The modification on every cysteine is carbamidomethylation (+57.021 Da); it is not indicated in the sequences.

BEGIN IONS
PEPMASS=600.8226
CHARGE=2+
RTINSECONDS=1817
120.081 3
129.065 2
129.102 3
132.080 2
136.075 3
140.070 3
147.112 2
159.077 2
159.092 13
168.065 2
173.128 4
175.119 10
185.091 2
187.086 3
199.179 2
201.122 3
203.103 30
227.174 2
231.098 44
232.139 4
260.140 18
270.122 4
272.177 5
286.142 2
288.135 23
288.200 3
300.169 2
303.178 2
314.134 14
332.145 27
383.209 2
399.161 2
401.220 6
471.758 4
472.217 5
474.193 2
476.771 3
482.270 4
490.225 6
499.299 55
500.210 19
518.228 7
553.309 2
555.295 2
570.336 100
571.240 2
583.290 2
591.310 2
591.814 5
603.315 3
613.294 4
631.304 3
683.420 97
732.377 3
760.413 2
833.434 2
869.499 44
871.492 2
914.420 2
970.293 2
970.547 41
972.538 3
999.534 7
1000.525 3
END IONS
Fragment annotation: 175.119 y1 +R, 303.178 y2 +Q, 499.299 y4 +PV, 570.336 y5 +A, 683.420 y6 +I, 869.499 y7 +W, 970.547 y8 +T, 231.098 b2 +TE, 332.145 b3 +T, 518.228 b4 +W, 631.304 b5 +I, 482.270 y4-17, 553.309 y5-17, 476.771 y8-18(2+), 314.134 b3-18, 500.210 b4-18, 613.294 b5-18, 203.103 a2, 603.315 a5, 591.814 precursor-18(2+), 260.140 internal TW-28, 270.122 internal TW-18, 272.177 internal WI-28, 288.135 internal TW, 300.169 internal WI, 383.209 internal TWI-18, 401.220 internal TWI, 159.092 imm(W)
Proposed peptide: TETWIAPVQR
Probability correct: 99%
Lower-ranked matches: -
Elemental formula: C54H85N15O16
Calculated monoisotopic mass: 1199.6299 Da
Share of listed intensity explained: 86%
Bond coverage: 7 of 9
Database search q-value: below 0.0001
Precursor neutral mass: 1199.631 Da
Stretches of unproven order: T1-E2, P7-V8

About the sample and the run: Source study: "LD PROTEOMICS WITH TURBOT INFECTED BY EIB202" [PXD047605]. The material is from Scophthalmus maximus. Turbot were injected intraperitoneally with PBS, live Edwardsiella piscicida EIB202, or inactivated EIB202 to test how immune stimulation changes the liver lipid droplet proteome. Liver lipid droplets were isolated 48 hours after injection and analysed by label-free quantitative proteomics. Experimental condition: material: liver lipid droplets; time: 48 hours post-injection; treatment: PBS injection (control). The sample was digested using trypsin. MS2 spectra: HCD, acquired on Q Exactive HF.